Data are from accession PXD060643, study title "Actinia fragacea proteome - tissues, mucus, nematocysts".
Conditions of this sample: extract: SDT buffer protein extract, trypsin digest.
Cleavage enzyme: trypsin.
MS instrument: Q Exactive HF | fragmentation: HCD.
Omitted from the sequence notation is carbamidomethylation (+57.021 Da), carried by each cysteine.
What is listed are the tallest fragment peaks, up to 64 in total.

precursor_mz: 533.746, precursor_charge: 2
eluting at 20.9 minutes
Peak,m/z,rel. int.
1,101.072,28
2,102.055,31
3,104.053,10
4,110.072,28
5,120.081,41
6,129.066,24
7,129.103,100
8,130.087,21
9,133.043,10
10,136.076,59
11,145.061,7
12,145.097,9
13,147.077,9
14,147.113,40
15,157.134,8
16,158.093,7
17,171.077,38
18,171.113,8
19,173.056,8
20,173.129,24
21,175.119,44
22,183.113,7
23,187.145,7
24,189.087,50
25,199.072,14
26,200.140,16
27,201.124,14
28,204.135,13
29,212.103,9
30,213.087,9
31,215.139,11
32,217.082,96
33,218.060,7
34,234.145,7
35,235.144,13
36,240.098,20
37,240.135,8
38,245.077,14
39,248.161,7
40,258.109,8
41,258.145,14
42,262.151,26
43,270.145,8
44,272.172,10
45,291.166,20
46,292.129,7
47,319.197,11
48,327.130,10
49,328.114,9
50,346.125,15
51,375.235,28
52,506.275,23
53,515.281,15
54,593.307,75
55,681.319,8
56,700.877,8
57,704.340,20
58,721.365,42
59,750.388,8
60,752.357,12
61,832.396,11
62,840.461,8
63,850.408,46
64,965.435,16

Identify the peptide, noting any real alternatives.
TDEQSMLSR
Match confidence: 99%

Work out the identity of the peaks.
217.082 = b2; 593.307 = y5; 189.087 = a2; 850.408 = y7; 175.119 = y1; 721.365 = y6; 102.055 = E immonium; 101.072 = Q immonium; 375.235 = y3; 262.151 = y2; 506.275 = y4; 704.340 = y6-NH3; 965.435 = y8; 346.125 = b3; 199.072 = b2-H2O; 832.396 = y7-H2O; 104.053 = M immonium; 328.114 = b3-H2O; 158.093 = y1-NH3